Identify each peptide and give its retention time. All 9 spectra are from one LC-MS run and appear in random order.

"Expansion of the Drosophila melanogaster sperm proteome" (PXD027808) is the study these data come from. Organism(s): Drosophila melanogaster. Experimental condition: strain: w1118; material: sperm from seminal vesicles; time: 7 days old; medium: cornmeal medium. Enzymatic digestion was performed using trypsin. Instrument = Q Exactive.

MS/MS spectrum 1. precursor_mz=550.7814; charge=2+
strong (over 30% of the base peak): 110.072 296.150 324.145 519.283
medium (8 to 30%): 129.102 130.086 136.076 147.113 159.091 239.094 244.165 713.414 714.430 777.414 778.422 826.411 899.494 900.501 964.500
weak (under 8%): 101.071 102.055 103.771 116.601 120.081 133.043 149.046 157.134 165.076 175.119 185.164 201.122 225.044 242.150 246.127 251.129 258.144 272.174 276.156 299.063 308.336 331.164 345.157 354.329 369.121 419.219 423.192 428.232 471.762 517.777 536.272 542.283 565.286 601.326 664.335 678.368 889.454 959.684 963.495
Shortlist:
#1 HWLQLM[Oxidation]EK (confidence 0.99)
Fragment assignments:
147.113 y1
276.156 y2
423.192 y3
536.272 y4
664.335 y5
777.414 y6
963.495 y7
324.145 b2
565.286 b4
678.368 b5
129.102 y1-H2O
130.086 y1-NH3
258.144 y2-H2O
713.414 y6-CH4SO
899.494 y7-CH4SO
419.219 b3-H2O
296.150 a2
242.150 int. LQ
101.071 imm(Q)
102.055 imm(E)
110.072 imm(H)
159.091 imm(W)
RT (min): 59.1

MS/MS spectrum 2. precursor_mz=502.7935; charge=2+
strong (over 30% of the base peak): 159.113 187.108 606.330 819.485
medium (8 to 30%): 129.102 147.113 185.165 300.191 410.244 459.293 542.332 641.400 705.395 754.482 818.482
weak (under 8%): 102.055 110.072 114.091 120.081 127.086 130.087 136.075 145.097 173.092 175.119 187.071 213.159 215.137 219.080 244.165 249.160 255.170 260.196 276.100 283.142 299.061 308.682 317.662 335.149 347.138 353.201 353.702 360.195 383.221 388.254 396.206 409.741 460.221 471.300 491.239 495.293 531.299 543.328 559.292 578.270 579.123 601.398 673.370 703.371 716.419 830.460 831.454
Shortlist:
#1 SVLVM[Oxidation]AGALK (confidence 0.99)
Fragment assignments:
147.113 y1
260.196 y2
388.254 y4
459.293 y5
606.330 y6
705.395 y7
353.201 y7 2+
818.482 y8
409.741 y8 2+
187.108 b2
300.191 b3
129.102 y1-H2O
130.087 y1-NH3
542.332 y6-CH4SO
641.400 y7-CH4SO
754.482 y8-CH4SO
159.113 a2
185.165 int. VL-CO
213.159 int. VL
219.080 int. M[Oxidation]A
276.100 int. M[Oxidation]AG
347.138 int. M[Oxidation]AGA
360.195 int. LVM[Oxidation]
RT (min): 52.5

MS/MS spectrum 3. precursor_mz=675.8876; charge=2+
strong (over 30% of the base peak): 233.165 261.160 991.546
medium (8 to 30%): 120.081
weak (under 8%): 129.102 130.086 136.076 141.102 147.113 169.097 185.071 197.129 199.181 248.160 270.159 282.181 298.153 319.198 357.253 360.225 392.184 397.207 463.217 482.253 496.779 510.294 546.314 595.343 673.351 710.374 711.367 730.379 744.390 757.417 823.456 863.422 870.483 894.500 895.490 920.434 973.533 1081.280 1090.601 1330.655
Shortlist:
#1 IFVPAIDLYATK (confidence 0.99)
Fragment assignments:
147.113 y1
248.160 y2
319.198 y3
482.253 y4
595.343 y5
710.374 y6
823.456 y7
894.500 y8
991.546 y9
1090.601 y10
261.160 b2
360.225 b3
129.102 y1-H2O
130.086 y1-NH3
973.533 y9-H2O
233.165 a2
141.102 int. PA-CO
169.097 int. PA
197.129 int. VP
282.181 int. PAI
392.184 int. DLY
397.207 int. PAID
463.217 int. DLYA
510.294 int. PAIDL
673.351 int. PAIDLY
120.081 imm(F)
136.076 imm(Y)
RT (min): 78.2

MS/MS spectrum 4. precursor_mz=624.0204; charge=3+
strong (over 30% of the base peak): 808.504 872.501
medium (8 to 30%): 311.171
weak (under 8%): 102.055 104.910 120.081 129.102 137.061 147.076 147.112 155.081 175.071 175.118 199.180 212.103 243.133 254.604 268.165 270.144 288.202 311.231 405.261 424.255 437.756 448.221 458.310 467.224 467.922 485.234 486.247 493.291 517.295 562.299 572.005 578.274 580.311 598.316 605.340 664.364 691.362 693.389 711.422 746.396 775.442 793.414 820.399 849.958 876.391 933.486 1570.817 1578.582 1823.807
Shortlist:
#1 SSPNVIISSLPGLM[Oxidation]VAIR (confidence 0.99)
Fragment assignments:
175.118 y1
288.202 y2
458.310 y4
605.340 y5
775.442 y7
872.501 y8
493.291 y9 2+
175.071 b2
485.234 b5
598.316 b6
808.504 y8-CH4SO
467.224 b5-H2O
580.311 b6-H2O
693.389 b7-H2O
147.076 a2
155.081 int. PG
212.103 int. PN
268.165 int. LPG
311.171 int. PNV
424.255 int. PNVI
RT (min): 84.2

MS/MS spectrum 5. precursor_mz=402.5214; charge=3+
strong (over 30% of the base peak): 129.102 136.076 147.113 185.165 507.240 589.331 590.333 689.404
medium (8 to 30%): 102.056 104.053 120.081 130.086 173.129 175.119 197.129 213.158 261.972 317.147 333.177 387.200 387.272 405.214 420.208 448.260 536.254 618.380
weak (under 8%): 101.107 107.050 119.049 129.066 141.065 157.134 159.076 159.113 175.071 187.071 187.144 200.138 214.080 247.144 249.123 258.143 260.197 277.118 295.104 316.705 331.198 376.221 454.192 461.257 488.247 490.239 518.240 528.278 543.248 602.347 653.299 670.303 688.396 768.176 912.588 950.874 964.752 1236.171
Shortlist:
#1 KFEMYSSGEK (confidence 0.99)
Fragment assignments:
147.113 y1
333.177 y3
420.208 y4
507.240 y5
670.303 y6
405.214 b3
536.254 b4
129.102 y1-H2O
130.086 y1-NH3
258.143 y2-H2O
387.200 b3-H2O
518.240 b4-H2O
101.107 a1
159.076 int. GE-CO
175.071 int. SS
187.071 int. GE
249.123 int. FE-CO
277.118 int. FE
102.056 imm(E)
104.053 imm(M)
120.081 imm(F)
136.076 imm(Y)
RT (min): 42.6

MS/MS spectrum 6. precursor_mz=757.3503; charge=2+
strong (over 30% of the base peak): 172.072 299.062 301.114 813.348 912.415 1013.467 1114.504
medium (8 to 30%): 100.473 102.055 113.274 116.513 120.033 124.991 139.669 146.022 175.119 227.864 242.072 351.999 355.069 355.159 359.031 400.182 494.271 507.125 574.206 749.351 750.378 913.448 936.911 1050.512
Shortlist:
#1 NGEVTTVGM[Oxidation]DGYVR (confidence 0.99)
Fragment assignments:
175.119 y1
494.271 y4
813.348 y7
912.415 y8
1013.467 y9
1114.504 y10
172.072 b2
301.114 b3
400.182 b4
749.351 y7-CH4SO
1050.512 y10-CH4SO
102.055 imm(E)
RT (min): 45.5

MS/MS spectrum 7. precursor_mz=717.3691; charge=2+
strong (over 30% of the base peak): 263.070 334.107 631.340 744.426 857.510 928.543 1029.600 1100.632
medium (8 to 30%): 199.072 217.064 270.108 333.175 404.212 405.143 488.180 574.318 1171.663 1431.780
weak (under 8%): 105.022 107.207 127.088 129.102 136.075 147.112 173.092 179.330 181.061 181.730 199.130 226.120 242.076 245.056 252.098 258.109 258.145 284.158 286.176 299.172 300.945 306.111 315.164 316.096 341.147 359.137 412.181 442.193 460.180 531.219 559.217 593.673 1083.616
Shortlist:
#1 M[Oxidation]DAATALIGGLAGEK (confidence 0.99)
Fragment assignments:
147.112 y1
333.175 y3
404.212 y4
574.318 y6
631.340 y7
744.426 y8
857.510 y9
928.543 y10
1029.600 y11
1100.632 y12
1171.663 y13
263.070 b2
334.107 b3
405.143 b4
129.102 y1-H2O
258.145 y2-H2O
315.164 y3-H2O
1083.616 y12-NH3
199.072 b2-CH4SO
245.056 b2-H2O
270.108 b3-CH4SO
316.096 b3-H2O
341.147 b4-CH4SO
442.193 b5-CH4SO
488.180 b5-H2O
559.217 b6-H2O
306.111 a3
173.092 int. AT
258.109 int. DAA
286.176 int. TAL
299.172 int. GGLA
RT (min): 70.8

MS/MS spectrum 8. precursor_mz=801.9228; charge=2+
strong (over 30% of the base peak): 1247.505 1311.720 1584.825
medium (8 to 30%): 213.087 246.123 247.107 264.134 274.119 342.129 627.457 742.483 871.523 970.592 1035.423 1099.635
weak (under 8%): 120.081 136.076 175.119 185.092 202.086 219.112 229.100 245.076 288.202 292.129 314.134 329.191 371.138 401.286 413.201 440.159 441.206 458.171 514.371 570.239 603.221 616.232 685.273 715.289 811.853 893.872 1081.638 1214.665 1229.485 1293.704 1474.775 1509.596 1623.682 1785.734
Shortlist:
#1 QYPDEVEDILLLR (confidence 0.99)
Fragment assignments:
175.119 y1
288.202 y2
401.286 y3
514.371 y4
627.457 y5
742.483 y6
871.523 y7
970.592 y8
1099.635 y9
1214.665 y10
1311.720 y11
1474.775 y12
292.129 b2
1293.704 y11-H2O
274.119 b2-H2O
616.232 b5-NH3
715.289 b6-NH3
264.134 a2
185.092 int. PD-CO
213.087 int. PD
245.076 int. DE
342.129 int. PDE
570.239 int. PDEVE
136.076 imm(Y)
RT (min): 86.4

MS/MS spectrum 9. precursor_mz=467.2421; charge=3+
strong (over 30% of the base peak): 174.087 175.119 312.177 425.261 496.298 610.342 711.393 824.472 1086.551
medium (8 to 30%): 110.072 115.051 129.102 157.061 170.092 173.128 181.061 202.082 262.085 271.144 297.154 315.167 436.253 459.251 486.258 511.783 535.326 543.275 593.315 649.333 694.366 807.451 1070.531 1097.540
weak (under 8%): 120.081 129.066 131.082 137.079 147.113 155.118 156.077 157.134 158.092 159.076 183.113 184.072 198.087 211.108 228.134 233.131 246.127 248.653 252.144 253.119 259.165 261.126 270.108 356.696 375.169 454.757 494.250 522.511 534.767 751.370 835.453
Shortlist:
#1 NSLNM[Oxidation]LTNALHR (confidence 0.99)
Fragment assignments:
175.119 y1
312.177 y2
425.261 y3
496.298 y4
248.653 y4 2+
610.342 y5
711.393 y6
824.472 y7
486.258 y8 2+
543.275 y9 2+
202.082 b2
315.167 b3
158.092 y1-NH3
593.315 y5-NH3
694.366 y6-NH3
807.451 y7-NH3
534.767 y9-NH3 2+
184.072 b2-H2O
297.154 b3-H2O
1070.531 b10-H2O
174.087 a2
228.134 int. LN
233.131 int. M[Oxidation]L-CO
261.126 int. M[Oxidation]L
262.085 int. NM[Oxidation]
375.169 int. LNM[Oxidation]
110.072 imm(H)
RT (min): 56.4